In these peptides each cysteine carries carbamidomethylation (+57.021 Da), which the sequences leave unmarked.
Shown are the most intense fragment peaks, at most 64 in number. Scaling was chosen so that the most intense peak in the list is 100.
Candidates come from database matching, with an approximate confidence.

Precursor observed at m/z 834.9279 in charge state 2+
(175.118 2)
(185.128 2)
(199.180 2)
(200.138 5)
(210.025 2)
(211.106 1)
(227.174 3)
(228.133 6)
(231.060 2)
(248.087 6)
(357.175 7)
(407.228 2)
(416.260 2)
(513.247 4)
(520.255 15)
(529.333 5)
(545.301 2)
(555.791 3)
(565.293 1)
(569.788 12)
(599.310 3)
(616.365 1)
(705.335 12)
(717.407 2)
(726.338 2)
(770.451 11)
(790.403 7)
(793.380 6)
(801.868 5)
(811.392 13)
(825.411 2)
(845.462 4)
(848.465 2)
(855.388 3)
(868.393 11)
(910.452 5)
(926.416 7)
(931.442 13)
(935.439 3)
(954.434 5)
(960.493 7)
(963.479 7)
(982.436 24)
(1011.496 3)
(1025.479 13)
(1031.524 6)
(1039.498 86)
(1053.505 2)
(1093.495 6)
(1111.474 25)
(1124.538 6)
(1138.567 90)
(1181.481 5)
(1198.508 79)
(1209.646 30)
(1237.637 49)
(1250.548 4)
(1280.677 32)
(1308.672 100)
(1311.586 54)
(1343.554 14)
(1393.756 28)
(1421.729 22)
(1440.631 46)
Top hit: IAEERPDVEVVAIND (firm)
PTMs: none | Share of listed intensity explained: 50% | Bond coverage: 9 of 14 | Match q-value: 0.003 | Neutral mass: 1667.841 Da | Termini: one end was not made by the enzyme
Assignments: 248.087 y2, 185.128 b2, 599.310 b5, 811.392 b7, 910.452 b8, 1039.498 b9, 520.255 b9^2, 1138.567 b10, 569.788 b10^2, 1237.637 b11, 1308.672 b12, 231.060 y2-NH3, 1053.505 y10-NH3, 793.380 b7-H2O, 1209.646 a11, 1280.677 a12, 200.138 internal-IN-CO, 228.133 internal-IN

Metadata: The sample originates from Polytomella sp. SAG 198.80. The proteins underwent trypsin digestion. For these measurements the instrument was Q Exactive HF.